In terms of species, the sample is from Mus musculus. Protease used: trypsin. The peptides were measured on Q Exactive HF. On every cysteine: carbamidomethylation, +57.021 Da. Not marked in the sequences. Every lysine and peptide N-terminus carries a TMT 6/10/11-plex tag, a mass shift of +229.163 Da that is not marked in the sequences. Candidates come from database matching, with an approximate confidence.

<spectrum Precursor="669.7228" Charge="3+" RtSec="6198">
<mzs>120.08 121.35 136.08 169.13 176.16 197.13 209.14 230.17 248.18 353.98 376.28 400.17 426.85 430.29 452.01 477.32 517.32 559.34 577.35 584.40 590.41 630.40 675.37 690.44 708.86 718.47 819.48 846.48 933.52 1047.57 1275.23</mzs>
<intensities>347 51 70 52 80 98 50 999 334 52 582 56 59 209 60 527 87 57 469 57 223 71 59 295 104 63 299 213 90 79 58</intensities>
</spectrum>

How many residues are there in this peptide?
13 residues.

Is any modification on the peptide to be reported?
No reportable modification.

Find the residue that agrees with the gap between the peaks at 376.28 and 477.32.
Peak-to-peak difference 101.04; matches threonine (T), residue mass 101.05.

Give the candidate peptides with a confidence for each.
ISFLENNLEQLTK
Estimated probability: 99%
Not ruled out: n/a

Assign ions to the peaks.
120.08,F immonium
230.17,whole tag
376.28,y1
430.29,b2
477.32,y2
559.34,b3-H2O
577.35,b3
590.41,y3
690.44,b4
718.47,y4
819.48,b5
933.52,b6
1047.57,b7

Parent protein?
Kinesin-1 heavy chain (Kif5b, Q61768), residues 832 to 844; number of other genes with the same peptide: 4.

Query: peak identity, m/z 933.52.
At m/z 933.52: b6, corresponding to the first 6 residues (ISFLEN), charge 1+.